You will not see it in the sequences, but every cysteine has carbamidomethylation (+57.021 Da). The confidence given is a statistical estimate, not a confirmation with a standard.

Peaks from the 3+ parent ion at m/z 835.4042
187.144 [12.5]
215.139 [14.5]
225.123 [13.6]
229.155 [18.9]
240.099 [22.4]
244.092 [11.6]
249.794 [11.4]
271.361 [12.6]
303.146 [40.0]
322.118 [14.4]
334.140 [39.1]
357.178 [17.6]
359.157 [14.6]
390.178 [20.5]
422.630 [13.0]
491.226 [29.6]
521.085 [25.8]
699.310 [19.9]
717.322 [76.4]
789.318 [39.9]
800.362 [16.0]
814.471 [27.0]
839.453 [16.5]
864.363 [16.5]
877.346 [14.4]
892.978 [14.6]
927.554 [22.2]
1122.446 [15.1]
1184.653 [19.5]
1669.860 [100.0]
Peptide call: IKTITEQIQEVENNM[+15.9949]PETSHF (confidence 90%)
Chemical formula: C107H170N28O39S
Calculated monoisotopic mass: 2503.1901 Da
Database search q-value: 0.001
Source protein: Vitellogenin-2 (vit-2, P05690)
Taxon: Caenorhabditis elegans
Neutral mass: 2503.191 Da
Annotated peaks:
- internal TI-28, 187.144
- internal TI, 215.139
- internal EN, 244.092
- y(2), 303.146
- internal QEV, 357.178
- internal TEQ, 359.157
- y(3), 390.178
- y(4), 491.226
- y(6)-18, 699.310
- y(6), 717.322
- y(7)-64, 800.362
- b(7), 814.471
- y(7), 864.363
- b(8), 927.554
- b(10), 1184.653

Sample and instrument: The sample was obtained from Caenorhabditis elegans. Experimental condition: strain: syp-4::ha(ie29); gfp::cosa-1(meIs8); genotype: HA-tagged SYP-4, GFP-tagged COSA-1; material: meiotic nuclei from germline; time: young adult (48 hours after L1); medium: peptone-enriched nematode growth medium with E. coli OP50; treatment: bait: anti-HA antibody (SYP-4::HA); extract: anti-HA immunoprecipitation, in-gel digestion. Protease: chymotrypsin.